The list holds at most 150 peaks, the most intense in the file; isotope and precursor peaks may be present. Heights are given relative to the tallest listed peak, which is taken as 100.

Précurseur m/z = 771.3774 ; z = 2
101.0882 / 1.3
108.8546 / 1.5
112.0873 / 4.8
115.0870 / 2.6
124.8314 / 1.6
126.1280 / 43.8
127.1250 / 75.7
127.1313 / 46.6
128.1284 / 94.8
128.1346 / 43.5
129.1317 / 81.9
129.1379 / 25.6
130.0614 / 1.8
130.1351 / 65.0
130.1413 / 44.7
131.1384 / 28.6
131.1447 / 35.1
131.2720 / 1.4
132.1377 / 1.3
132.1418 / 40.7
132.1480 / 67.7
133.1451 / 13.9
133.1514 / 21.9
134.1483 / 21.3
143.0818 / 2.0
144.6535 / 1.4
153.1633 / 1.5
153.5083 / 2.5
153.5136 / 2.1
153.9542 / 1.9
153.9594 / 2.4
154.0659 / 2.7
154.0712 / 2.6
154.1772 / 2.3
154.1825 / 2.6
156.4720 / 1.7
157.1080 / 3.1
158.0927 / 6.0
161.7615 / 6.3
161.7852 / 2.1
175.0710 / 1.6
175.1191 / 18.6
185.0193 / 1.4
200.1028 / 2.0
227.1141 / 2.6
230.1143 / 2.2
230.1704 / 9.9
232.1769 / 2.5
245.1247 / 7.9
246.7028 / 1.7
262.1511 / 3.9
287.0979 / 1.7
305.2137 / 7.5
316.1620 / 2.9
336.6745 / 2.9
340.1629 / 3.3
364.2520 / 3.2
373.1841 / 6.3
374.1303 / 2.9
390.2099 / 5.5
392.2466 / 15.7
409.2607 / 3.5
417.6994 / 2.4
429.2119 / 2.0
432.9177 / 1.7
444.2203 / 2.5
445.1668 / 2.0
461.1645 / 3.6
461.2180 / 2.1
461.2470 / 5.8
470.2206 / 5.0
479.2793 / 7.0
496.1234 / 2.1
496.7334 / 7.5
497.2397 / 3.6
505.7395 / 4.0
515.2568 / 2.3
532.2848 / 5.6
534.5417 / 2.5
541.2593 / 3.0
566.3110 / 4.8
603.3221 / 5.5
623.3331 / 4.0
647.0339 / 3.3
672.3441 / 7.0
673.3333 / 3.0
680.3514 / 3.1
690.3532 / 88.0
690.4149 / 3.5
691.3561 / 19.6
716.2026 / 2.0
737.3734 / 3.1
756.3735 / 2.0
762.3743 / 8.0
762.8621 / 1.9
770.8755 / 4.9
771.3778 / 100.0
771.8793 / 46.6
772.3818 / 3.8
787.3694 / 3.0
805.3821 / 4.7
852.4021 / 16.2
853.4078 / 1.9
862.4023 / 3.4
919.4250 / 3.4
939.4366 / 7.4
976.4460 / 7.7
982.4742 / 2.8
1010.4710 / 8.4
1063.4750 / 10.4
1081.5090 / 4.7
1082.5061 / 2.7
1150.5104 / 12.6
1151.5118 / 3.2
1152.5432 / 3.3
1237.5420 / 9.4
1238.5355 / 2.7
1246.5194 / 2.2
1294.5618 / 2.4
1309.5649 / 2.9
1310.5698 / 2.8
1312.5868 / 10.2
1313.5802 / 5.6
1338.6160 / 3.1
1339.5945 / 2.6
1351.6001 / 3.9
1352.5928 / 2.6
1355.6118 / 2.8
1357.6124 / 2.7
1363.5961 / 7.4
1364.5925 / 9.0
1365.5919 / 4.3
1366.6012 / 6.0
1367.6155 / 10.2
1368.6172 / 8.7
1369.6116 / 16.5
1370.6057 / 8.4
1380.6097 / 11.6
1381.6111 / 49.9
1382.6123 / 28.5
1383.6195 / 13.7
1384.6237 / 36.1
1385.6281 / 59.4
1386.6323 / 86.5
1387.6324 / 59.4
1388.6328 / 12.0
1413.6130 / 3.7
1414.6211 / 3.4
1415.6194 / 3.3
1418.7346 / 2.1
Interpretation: [TMTpro]-SSSGGGDSAAAGASR (99%)
PTMs: a TMTpro tag on the N-terminus; Molecular formula: C53[13C]7H101N19[15N]2O26; Mass error: +0.0 ppm; Intensity explained: 67%; Cleavages seen: 13 of 14; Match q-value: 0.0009; Protein match: Glycine dehydrogenase (decarboxylating), mitochondrial (GLDC, P23378); Species: Homo sapiens; Precursor neutral mass: 1540.740 Da; Order not shown by the fragments: G12-A13
Ion assignments: imm R-NH3 at 112.0873 | int. AA-CO at 115.0870 | tag reporter at 126.1280 | tag reporter at 127.1250 | tag reporter at 127.1313 | tag reporter at 128.1284 | tag reporter at 128.1346 | tag reporter at 129.1317 | tag reporter at 129.1379 | tag reporter at 130.1351 | tag reporter at 130.1413 | tag reporter at 131.1384 | tag reporter at 131.1447 | tag reporter at 132.1377 | tag reporter at 132.1418 | tag reporter at 132.1480 | tag reporter at 133.1451 | tag reporter at 133.1514 | tag reporter at 134.1483 | int. AA at 143.0818 | y1-H2O at 157.1080 | y1-NH3 at 158.0927 | int. SS at 175.0710 | y1 at 175.1191 | int. AAG at 200.1028 | int. SAA at 230.1143 | y2-NH3 at 245.1247 | y2 at 262.1511 | int. GGGD at 287.0979 | cleaved tag at 305.2137 | y3-NH3 at 316.1620 | y8-H2O++ at 336.6745 | a1 at 364.2520 | y4-NH3 at 373.1841 | y4 at 390.2099 | b1 at 392.2466 | y5-NH3 at 444.2203 | y5 at 461.2470 | b2 at 479.2793 | y6-NH3 at 515.2568 | y6 at 532.2848 | b3 at 566.3110 | y7 at 603.3221 | b4 at 623.3331 | y8-H2O at 672.3441 | y8-NH3 at 673.3333 | b5 at 680.3514 | y8 at 690.3532 | y8 isotope at 691.3561 | b6 at 737.3734 | precursor-H2O++ at 762.3743 | precursor-NH3++ at 762.8621 | precursor++ at 771.3778 | precursor++ isotope at 771.8793 | precursor++ 2nd isotope at 772.3818 | y9-H2O at 787.3694 | y9 at 805.3821 | b7 at 852.4021 | b7 isotope at 853.4078 | y10 at 862.4023 | y11 at 919.4250 | b8 at 939.4366 | y12 at 976.4460 | a9 at 982.4742 | b9 at 1010.4710 | y13 at 1063.4750 | b10 at 1081.5090 | b10 isotope at 1082.5061 | y14 at 1150.5104 | y14 isotope at 1151.5118 | b11 at 1152.5432

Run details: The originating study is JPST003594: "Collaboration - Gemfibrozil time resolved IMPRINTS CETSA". Derived from Homo sapiens. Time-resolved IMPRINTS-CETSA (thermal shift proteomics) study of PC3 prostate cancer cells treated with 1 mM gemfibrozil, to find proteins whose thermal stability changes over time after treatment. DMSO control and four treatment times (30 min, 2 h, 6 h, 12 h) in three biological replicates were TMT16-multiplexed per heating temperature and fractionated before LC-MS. Recorded for this sample: strain: PC3; fraction: 18. Digestion was done with trypsin. Tandem mass spectra were obtained on Q Exactive by means of HCD fragmentation.